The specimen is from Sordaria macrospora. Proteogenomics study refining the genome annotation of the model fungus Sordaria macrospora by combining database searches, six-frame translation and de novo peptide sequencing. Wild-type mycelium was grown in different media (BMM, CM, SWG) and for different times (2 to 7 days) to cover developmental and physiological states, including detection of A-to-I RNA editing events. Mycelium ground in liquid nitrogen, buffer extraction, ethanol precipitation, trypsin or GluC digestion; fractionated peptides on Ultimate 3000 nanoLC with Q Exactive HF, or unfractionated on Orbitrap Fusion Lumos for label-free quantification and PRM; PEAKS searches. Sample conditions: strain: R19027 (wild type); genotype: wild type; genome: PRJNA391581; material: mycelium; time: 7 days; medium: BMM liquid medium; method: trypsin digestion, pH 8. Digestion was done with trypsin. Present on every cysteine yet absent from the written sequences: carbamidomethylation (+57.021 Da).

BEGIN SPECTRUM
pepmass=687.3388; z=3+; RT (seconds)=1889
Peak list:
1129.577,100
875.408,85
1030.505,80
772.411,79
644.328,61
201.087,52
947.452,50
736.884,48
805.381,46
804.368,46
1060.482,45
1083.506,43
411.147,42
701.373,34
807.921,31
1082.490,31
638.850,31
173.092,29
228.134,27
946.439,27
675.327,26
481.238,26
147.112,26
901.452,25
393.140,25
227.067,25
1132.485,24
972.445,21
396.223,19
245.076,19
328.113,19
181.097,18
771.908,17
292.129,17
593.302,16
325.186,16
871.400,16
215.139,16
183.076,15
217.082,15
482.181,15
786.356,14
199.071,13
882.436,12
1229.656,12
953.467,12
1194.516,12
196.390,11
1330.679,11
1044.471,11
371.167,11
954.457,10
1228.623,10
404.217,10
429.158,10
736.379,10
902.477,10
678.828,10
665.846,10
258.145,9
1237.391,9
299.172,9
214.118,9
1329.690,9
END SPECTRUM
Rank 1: EDTTAAAATVVEEKPAEAEK
Match confidence: 0.99
Elemental formula: C86H142N22O36 | Monoisotopic mass: 2058.9957 Da | Precursor mass error: -0.6 ppm | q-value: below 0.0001 | Organism: Sordaria macrospora | Neutral mass: 2058.995 Da | Order not fixed by the main ion series: E1-D2, T3-A5, P15-E19
Explained peaks:
147.112 → y1+
644.328 → y6+
772.411 → y7+
901.452 → y8+
1129.577 → y10+
1228.623 → y11+
1329.690 → y12+
736.379 → y14++
771.908 → y15++
245.076 → b2+
1030.505 → b11+
258.145 → y2-H2O+
227.067 → b2-H2O+
328.113 → b3-H2O+
429.158 → b4-H2O+
217.082 → a2+
214.118 → int AAA
Probable second peptide in the scan: EALNAAEEAADAAK, charge 2, m/z 687.33; its peaks: b2+ 201.087, y7+ 675.327, y8+ 804.368, y9+ 875.408, y10+ 946.439, y11+ 1060.482